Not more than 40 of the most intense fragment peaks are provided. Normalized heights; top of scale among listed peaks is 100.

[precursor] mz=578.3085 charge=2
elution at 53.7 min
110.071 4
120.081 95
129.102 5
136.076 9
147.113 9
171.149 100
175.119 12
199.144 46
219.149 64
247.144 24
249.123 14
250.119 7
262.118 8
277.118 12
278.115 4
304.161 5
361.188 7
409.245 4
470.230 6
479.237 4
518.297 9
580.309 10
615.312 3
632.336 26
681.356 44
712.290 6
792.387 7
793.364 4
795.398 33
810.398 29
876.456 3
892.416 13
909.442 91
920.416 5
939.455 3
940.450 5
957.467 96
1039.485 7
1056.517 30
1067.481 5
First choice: VVFETGNYVK
Confidence: very strong
Precursor error: +4.6 ppm; Explained intensity: 60%; Bonds covered: 6 of 9; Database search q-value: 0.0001; Protein match: UDP-glucuronosyltransferase 1A5 (Ugt1a5, Q64638); Location: 96-105; Species: Rattus norvegicus; Order taken from the database: G6-N7, Y8-V9
Fragment annotation:
ion	m/z
y1	147.113
y3	409.245
y5	580.309
y6	681.356
y7	810.398
y8	957.467
y8 2+	479.237
b2	199.144
y1-H2O	129.102
y7-H2O	792.387
y8-H2O	939.455
y8-H2O 2+	470.230
b6-H2O	615.312
b8-H2O	892.416
a2	171.149
internal-FE-CO	249.123
internal-NY-CO	250.119
internal-FE	277.118
internal-NY	278.115
imm F	120.081
imm Y	136.076
Probable second peptide in the scan: VFNYNTLER, 2+, precursor 578.29. Ions: y1 175.119, b2 247.144, y2 304.161, b3 361.188, y4 518.297, y5 632.336, y6 795.398, y7 909.442, y8 1056.517

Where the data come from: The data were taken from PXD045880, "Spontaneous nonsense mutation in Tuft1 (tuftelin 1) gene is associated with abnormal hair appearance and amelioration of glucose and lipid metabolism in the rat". Species sampled: Rattus norvegicus. Sample details: strain: BXH6 recombinant inbred; material: liver; genotype: Tuft1 nonsense mutant. The protein sample was treated with trypsin for digestion. The fragmentation method was HCD, and the measurements were made on Orbitrap Exploris 480.